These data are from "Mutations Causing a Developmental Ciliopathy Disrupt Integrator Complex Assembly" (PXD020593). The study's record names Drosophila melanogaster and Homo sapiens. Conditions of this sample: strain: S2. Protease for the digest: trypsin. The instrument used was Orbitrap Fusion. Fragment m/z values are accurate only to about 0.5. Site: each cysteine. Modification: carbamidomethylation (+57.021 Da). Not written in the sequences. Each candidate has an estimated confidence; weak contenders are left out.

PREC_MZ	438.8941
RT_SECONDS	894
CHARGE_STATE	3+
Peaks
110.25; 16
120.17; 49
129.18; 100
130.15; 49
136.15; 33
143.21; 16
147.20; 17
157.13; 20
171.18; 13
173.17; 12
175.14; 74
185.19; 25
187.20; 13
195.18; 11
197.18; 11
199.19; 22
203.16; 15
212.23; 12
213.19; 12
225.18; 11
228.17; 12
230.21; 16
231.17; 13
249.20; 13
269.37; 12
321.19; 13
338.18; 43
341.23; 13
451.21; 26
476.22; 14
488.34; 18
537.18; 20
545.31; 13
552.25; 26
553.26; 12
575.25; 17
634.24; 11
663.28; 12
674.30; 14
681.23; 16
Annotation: y1 +R = 175.14; y2 +Y = 338.18; y3 +I = 451.21; y4 +T = 552.25; y5 +E = 681.23; b2 +KT = 230.21; b5 +QFE = 634.24; y1-H2O = 157.13; y5 2+ or b3-NH3 = 341.23; Imm-F = 120.17; Imm-Y = 136.15; y4 iso1 = 553.26
Potential peptides:
1. KTQFEETIYR | 99%
Modified residues: none | Monoisotopic mass: 1313.6616 Da | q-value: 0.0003 | Neutral mass: 1313.660 Da | Residues whose order the peaks leave open: K1-T2, Q3-E5